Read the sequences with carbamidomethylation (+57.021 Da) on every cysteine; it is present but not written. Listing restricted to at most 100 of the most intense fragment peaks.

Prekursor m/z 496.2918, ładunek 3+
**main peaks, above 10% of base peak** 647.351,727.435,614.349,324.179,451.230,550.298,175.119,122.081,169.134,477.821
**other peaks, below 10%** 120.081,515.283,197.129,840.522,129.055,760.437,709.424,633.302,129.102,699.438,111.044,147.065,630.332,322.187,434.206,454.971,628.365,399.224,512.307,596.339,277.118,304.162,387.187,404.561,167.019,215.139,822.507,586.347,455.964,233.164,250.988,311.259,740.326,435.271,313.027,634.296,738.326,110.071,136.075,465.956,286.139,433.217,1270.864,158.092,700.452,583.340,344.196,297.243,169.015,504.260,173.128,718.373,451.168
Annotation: 175.12 (y1 +R), 304.16 (y2 +E), 451.23 (y3 +F), 550.30 (y4 +V), 647.35 (y5 +P), 324.18 (y5^2), 760.44 (y6 +L), 515.28 (b5), 614.35 (b6 +V), 727.44 (b7 +L), 840.52 (b8 +L), 158.09 (y1-NH3), 433.22 (y3-H2O), 434.21 (y3-NH3), 596.34 (b6-H2O), 709.42 (b7-H2O), 822.51 (b8-H2O), 699.44 (a7), 169.13 (int PV-CO), 197.13 (int PV), 277.12 (int FE), 286.14 (int GEV), 344.20 (int PVF), 387.19 (int SLGE), 399.22 (int LGEV), 120.08 (F immonium)
Candidates, best first:
#1 KSLGEVLLPVFER (0.99)
Formula: C69H115N17O19 | Precursor mass error: -1.3 ppm | Taxon: Homo sapiens

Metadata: organism=Homo sapiens. The protease used was trypsin. The fragments were produced by HCD.